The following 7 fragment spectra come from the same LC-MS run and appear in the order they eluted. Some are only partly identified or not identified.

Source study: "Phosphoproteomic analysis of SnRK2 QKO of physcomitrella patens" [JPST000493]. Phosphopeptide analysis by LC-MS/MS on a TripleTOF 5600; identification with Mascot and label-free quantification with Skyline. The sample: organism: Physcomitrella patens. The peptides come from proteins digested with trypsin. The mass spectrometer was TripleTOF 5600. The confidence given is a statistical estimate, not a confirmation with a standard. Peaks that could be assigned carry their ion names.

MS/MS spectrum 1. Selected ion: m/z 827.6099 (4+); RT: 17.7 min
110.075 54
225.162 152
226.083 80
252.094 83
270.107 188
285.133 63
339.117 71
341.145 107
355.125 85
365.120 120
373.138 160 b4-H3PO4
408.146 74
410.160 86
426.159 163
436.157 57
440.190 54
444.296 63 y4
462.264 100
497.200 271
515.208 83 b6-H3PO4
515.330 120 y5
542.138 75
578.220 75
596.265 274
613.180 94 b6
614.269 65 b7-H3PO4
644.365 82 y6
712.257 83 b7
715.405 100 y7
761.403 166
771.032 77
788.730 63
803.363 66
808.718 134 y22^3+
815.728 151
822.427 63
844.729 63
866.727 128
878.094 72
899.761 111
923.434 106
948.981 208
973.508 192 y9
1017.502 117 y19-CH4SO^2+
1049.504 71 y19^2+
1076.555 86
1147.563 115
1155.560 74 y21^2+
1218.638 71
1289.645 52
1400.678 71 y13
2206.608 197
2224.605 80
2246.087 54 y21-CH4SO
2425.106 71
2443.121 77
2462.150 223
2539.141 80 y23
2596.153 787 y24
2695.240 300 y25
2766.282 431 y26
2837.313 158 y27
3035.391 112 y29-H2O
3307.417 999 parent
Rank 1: S[Phospho]SSEAAVGDNPDHGM[Oxidation]ISRPSQDEEAEAIVGR
Posterior probability: 45%
Next best: SS[Phospho]SEAAVGDNPDHGM[Oxidation]ISRPSQDEEAEAIVGR 20%; SSS[Phospho]EAAVGDNPDHGM[Oxidation]ISRPSQDEEAEAIVGR 20%
Too few site-determining ions to place the modification firmly.

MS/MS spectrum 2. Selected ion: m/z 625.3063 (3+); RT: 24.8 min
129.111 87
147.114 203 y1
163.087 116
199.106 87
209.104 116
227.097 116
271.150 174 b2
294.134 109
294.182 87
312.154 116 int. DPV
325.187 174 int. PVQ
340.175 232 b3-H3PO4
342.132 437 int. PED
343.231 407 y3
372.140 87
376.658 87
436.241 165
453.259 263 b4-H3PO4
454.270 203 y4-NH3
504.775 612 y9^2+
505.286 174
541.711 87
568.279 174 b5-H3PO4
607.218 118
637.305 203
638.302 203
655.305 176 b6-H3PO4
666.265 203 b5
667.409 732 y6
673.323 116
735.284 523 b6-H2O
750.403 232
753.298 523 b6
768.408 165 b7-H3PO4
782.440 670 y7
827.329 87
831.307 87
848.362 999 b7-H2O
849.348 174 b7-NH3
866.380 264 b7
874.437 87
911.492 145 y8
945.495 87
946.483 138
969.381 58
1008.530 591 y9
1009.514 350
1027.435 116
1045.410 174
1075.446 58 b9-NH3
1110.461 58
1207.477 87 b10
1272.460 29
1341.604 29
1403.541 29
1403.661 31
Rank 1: RNS[Phospho]IDSLPEDPVQPVK
Posterior probability: 99%
Next best: none close
Chemical formula: C77H129N22O30P

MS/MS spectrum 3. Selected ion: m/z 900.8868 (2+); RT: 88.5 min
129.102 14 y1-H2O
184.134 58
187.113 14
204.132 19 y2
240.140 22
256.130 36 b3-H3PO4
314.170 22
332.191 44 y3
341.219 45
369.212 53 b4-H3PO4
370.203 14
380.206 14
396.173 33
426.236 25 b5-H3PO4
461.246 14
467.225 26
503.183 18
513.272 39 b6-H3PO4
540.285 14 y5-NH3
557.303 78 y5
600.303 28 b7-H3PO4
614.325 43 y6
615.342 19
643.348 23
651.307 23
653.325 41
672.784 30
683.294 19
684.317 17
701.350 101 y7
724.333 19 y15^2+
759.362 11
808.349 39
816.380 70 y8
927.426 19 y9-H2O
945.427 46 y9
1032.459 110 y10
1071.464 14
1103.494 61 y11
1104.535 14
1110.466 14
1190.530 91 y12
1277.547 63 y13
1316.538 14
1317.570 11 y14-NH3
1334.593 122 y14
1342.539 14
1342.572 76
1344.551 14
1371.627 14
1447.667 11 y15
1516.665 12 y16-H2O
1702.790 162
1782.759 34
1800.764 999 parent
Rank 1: S[Phospho]VSLGSSASEDSGPQQGK
Posterior probability: 55%
Next best: SVS[Phospho]LGSSASEDSGPQQGK 45%
Too few site-determining ions to place the modification firmly.

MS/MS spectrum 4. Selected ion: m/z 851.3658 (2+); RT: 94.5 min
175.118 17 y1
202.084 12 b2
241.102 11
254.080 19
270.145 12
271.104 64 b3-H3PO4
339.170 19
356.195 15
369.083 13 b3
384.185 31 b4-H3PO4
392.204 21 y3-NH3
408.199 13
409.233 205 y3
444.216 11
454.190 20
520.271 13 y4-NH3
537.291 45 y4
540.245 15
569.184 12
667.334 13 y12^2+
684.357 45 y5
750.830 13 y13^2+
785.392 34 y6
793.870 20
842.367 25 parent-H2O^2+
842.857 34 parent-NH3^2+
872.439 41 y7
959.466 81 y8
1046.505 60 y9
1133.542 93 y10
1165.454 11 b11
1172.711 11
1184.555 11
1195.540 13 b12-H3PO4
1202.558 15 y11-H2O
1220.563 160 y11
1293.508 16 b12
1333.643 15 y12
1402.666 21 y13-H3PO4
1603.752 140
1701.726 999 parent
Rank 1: SNS[Phospho]LSSSSSTFQPHR
Posterior probability: 99%
Next best: none close
Chemical formula: C66H105N22O29P
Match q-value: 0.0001

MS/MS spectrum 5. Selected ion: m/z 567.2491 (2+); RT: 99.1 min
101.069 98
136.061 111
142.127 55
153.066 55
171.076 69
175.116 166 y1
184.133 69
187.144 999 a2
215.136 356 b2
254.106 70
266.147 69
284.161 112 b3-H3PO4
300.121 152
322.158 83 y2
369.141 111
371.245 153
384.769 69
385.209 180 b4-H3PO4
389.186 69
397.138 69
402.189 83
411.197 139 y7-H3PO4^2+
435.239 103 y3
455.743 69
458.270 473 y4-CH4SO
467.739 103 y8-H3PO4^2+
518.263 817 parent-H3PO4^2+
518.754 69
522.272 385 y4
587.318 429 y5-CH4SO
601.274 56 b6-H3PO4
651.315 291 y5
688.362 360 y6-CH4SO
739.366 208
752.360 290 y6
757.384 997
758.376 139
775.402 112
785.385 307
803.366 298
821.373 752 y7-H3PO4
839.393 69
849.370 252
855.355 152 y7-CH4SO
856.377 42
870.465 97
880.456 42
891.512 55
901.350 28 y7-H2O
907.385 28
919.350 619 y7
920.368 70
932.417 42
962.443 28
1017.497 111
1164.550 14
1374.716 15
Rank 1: TLS[Phospho]TESLM[Oxidation]R
Posterior probability: 99%
Next best: none close
Chemical formula: C42H77N12O20PS
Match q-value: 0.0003

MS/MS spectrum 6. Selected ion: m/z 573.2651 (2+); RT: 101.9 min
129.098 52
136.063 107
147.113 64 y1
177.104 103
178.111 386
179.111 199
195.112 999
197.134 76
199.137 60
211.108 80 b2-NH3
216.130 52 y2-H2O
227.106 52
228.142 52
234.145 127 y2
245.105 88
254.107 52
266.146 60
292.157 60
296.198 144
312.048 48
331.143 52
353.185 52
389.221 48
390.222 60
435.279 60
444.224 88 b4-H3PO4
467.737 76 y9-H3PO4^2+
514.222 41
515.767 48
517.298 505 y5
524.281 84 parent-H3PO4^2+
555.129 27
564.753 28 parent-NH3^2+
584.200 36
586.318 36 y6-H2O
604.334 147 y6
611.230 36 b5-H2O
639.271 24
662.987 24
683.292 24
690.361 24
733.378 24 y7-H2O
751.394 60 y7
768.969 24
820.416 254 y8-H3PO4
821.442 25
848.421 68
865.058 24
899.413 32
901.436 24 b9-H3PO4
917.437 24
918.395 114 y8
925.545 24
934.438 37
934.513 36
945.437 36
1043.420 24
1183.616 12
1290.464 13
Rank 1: LNS[Phospho]FSPSVSK
Posterior probability: 99%
Next best: none close
Chemical formula: C47H77N12O19P
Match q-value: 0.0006

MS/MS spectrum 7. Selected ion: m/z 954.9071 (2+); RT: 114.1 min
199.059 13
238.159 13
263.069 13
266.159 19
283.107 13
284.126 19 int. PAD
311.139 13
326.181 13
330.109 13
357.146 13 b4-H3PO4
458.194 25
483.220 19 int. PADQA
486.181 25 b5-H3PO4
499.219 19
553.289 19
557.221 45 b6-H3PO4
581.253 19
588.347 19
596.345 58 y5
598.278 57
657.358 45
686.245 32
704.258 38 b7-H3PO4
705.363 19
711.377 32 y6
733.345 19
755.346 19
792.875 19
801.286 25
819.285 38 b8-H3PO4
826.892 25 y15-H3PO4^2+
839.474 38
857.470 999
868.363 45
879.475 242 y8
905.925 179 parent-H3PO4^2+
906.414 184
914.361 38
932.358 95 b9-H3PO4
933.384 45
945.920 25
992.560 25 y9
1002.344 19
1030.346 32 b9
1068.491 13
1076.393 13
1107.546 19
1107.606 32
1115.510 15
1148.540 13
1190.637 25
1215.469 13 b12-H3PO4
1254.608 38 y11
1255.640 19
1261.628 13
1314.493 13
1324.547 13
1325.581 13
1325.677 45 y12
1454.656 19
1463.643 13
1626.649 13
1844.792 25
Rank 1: TGS[Phospho]EEAM[Oxidation]DIPADQALHK
Posterior probability: 65%
Next best: T[Phospho]GSEEAM[Oxidation]DIPADQALHK 35%
Too few site-determining ions to place the modification firmly.